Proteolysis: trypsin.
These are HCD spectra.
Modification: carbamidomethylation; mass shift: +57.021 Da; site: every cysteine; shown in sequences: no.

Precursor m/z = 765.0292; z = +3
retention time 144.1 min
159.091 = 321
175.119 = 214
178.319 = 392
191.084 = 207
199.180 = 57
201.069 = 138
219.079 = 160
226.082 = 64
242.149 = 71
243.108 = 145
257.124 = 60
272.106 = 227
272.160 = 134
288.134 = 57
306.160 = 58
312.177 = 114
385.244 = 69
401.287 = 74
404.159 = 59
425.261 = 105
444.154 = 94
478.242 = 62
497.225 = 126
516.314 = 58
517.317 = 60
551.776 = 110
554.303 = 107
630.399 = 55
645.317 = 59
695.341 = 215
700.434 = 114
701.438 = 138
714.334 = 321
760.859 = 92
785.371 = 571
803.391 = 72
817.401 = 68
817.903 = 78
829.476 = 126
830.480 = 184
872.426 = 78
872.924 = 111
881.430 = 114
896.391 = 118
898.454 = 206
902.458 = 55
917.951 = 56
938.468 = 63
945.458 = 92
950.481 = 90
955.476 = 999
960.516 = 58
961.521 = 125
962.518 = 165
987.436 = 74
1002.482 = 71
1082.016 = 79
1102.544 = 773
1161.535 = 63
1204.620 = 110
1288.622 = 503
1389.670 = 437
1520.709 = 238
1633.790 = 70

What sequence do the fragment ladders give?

The precursor's neutral mass is 2292.066 Da, given m/z 765.0292 and charge 3+.

Start at 19.018 (water plus a proton) and follow the y series from the C-terminus:
y1 175.119: +156.101 = R
y2 312.177: +137.058 = H
y3 425.261: +113.084 = L/I
y4 554.303: +129.042 = E
y5 714.334: +160.031 = C(+57.02)
y6 785.371: +71.037 = A
y7 898.454: +113.083 = L/I
y8 955.476: +57.022 = G
y9 1102.544: +147.068 = F
y10 1288.622: +186.078 = W
y11 1389.670: +101.048 = T
y12 1520.709: +131.039 = M
y13 1633.790: +113.081 = L/I
What remains between the final y ion and the whole peptide (MH+)? 659.28 = a gap, not read here

b series, read from the N-terminus, beginning at a proton (1.007):
b2 219.079: +218.072 = a gap, perhaps A + M(+15.99), or M + S
b4 404.159: +185.080 = a gap, perhaps A + N, or G + Q

b 404.159 plus y 1633.790 differs from the neutral mass plus two protons by 256.13 = a gap consistent with Q + Q

These singly charged ions give only part of the sequence: <218.072><185.080><256.13>LMTWFGLACELHR. I and L are not distinguished.

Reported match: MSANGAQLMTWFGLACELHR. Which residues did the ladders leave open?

218.072: MS, 218.073 by calculation
185.080: AN, 185.080 by calculation
256.13: GAQ, 256.117 by calculation
The whole peptide comes to 2292.060 Da, against 2292.066 measured.

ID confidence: 99%
Marked peaks:
175.119,y1
312.177,y2
425.261,y3
554.303,y4
714.334,y5
785.371,y6
898.454,y7
955.476,y8
478.242,y8++
1102.544,y9
551.776,y9++
1288.622,y10
1389.670,y11
695.341,y11++
1520.709,y12
760.859,y12++
1633.790,y13
817.401,y13++
881.430,y14++
945.458,y16++
1002.482,y17++
219.079,b2
404.159,b4
872.426,y14-H2O++
872.924,y14-NH3++
201.069,b2-H2O
272.106,b3-H2O
444.154,b5-NH3
987.436,b10-H2O
191.084,a2
242.149,int(QL)
243.108,int(ANG)
257.124,int(GAQ)
288.134,int(TW)
159.091,Imm-W
817.903,y13++ 13C